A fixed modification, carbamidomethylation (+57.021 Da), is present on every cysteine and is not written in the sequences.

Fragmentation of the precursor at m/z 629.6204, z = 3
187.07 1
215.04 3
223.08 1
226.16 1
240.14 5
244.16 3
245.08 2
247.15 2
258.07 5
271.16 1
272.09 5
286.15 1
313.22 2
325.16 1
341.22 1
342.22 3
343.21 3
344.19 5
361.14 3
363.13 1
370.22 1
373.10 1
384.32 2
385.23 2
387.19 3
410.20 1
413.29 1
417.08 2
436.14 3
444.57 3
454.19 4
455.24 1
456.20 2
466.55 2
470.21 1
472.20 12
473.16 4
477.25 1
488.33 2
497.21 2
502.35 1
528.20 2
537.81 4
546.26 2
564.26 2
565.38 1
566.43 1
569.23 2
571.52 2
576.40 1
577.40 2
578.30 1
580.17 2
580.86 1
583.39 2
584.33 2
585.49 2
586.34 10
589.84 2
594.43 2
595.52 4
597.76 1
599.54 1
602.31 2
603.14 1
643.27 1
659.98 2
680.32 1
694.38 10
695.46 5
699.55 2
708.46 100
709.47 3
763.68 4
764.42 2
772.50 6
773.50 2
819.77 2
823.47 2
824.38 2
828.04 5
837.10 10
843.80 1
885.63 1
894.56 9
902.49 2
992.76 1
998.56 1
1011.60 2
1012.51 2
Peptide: VDEQPEDADN[Deamidated]QRNVTR
P(correct): 80%
Other contenders: VDEQPEDADNQRN[Deamidated]VTR (confidence 10%)
The site of the modification is ambiguous.
Identified fragments for the first candidate: 708.46 y12++, 472.20 b4, 837.10 y14++, 586.34 y10-H2O++, 894.56 y15++, 772.50 y13++, 258.07 y2-H2O, 344.19 b3, 473.16 b4 iso1, 454.19 b4-H2O, 595.52 y10++, 537.81 y9++, 215.04 b2, 387.19 y6++, 659.98 y11++, 455.24 b4-H2O iso1

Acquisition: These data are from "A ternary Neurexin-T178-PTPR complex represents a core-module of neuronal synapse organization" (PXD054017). Species listed for the study: Mus musculus and Rattus norvegicus. Sample details: material: brain membrane fraction; treatment: affinity purification with anti-NRX1A; method: Orbitrap Elite, CID top10. The digestion used trypsin. Fragment masses are of low resolution, good to about 0.5 m/z.